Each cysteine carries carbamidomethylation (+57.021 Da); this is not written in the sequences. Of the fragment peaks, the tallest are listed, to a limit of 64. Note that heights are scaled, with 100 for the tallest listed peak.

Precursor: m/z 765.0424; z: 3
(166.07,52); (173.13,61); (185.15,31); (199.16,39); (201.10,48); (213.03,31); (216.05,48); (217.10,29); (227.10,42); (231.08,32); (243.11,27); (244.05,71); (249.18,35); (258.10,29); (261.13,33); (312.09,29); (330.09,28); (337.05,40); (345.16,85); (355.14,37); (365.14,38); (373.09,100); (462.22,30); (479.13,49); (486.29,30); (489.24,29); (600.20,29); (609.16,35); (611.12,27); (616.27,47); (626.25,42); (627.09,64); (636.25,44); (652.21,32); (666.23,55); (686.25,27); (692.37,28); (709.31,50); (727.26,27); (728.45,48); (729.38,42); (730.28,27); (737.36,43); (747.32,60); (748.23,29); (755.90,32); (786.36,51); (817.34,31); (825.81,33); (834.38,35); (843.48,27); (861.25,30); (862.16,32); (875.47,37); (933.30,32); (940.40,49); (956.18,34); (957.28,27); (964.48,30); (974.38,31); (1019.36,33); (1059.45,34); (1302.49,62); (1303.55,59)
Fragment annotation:
166.07,y1
216.05,a2
244.05,b2
345.16,a3
373.09,b3
616.27,b10 2+
834.38,b15 2+
861.25,b7
964.48,b17 2+
974.38,b8
1302.49,b11
1303.55,b11 13C
Putative IDs:
1) NEEIDEMIKEAPGPINFTVF (secure)
Molecular formula: C103H157N23O34S | Calculated monoisotopic mass: 2292.0984 Da | Explained intensity: 25% | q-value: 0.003 | Protein: Myosin regulatory light chain 2, ventricular/cardiac muscle isoform (MYL2, P10916) | Organism: Homo sapiens | Precursor neutral mass: 2292.105 Da | Peptide ends: one end was not made by the enzyme

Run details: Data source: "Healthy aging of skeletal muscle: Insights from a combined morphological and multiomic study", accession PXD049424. Organism: Homo sapiens. The sample: material: skeletal muscle biopsy; clinical group: healthy (no neuromuscular disorder); extract: whole tissue protein lysate, tryptic digest. enzyme=trypsin. Instrument = Orbitrap Fusion Lumos; fragmentation = HCD. Fragment m/z values are accurate only to about 0.5.